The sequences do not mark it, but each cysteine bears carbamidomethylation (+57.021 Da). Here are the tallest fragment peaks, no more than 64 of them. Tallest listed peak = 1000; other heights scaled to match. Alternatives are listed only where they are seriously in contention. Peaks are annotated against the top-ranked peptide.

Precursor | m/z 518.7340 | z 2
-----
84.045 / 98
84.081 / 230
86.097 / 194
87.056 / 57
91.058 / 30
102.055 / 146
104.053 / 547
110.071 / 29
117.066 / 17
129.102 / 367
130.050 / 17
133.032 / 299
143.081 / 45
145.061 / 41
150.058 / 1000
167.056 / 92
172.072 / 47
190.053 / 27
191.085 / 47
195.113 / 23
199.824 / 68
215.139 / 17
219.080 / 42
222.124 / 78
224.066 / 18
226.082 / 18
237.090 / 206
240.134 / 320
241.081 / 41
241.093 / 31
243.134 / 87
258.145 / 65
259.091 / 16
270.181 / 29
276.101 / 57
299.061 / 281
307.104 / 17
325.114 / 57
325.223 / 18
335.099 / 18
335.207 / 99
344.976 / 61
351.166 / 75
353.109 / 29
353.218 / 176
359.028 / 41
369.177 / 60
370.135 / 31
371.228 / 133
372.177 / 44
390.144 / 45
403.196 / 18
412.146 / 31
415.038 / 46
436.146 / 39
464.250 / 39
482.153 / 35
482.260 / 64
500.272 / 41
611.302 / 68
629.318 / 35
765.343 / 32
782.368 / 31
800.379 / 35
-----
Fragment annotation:
150.06	y1 +M
237.09	y2 +S
258.15	b2 +EK
371.23	b3 +I
500.27	b4 +E
629.32	b5 +E
800.38	b7 +NG
219.08	y2-H2O
276.10	y3-H2O
390.14	y4-H2O
240.13	b2-H2O
353.22	b3-H2O
482.26	b4-H2O
611.30	b5-H2O
782.37	b7-H2O
102.06	a1
117.07	internal GS-CO
145.06	internal GS
172.07	internal NG
215.14	internal IE-CO
241.08	internal EE-H2O
243.13	internal IE
259.09	internal EE
372.18	internal IEE
84.05	immonium E-H2O
84.08	immonium K-NH3
86.10	immonium L/I
87.06	immonium N
104.05	immonium M
Hits:
1) EKIEENGSM: 0.99
Monoisotopic mass: 1035.4543 Da | Precursor mass error: -0.8 ppm | Bond coverage: 6 of 8 | Observed mass: 1035.453 Da | Cleavage: one end was not made by the enzyme | Order taken from the database: E1-K2, N6-G7

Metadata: The material is from Rattus norvegicus. Recorded for this sample: method: nanoLC-MS/MS, data-dependent acquisition, label-free. The proteins had been digested by trypsin.